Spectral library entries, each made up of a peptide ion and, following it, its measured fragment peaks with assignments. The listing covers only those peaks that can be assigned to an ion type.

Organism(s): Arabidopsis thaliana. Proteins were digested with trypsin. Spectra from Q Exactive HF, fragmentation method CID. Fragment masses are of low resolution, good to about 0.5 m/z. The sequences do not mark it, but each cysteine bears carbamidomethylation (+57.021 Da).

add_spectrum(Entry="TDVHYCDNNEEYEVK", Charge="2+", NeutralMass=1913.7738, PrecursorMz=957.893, peakList=[(850.33, 100, "y13 2+"), (1299.67, 24, "y10"), (1462.49, 22, "y11"), (800.67, 21, "y12 2+"), (1024.75, 11, "y8"), (891.47, 8, "b7"), (1377.75, 7, "b11"), (1248.82, 6, "b10"), (1670.89, 6, "b13 13C"), (1669.84, 6, "b13"), (1378.65, 6, "b11 13C"), (453.40, 5, "b4"), (1300.69, 5, "y10 13C"), (732.16, 5, "y11 2+"), (1768.98, 4, "b14"), (776.66, 4, "b6"), (538.48, 4, "y4"), (892.35, 4, "b7 13C"), (1540.74, 4, "b12"), (616.37, 4, "b5"), (667.40, 3, "y5"), (1119.79, 3, "b9"), (598.56, 3, "b5-H2O"), (1599.75, 2, "y12"), (1444.72, 2, "y11-H2O"), (1281.79, 2, "y10-H2O")])
Certainty: high, 99%